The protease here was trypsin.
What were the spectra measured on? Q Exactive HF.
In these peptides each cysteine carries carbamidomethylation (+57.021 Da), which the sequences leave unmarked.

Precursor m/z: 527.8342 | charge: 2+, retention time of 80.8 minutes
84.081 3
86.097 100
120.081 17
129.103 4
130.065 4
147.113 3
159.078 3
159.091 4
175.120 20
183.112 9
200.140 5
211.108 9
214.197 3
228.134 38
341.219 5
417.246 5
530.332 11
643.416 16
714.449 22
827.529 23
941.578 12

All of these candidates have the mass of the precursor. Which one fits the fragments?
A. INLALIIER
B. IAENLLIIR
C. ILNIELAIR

A

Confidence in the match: 99%
Marked peaks: 86.097 imm L/I, 175.120 y1, 200.140 a2, 211.108 b2-NH3, 228.134 b2, 341.219 b3, 417.246 y3, 530.332 y4, 643.416 y5, 714.449 y6, 827.529 y7, 941.578 y8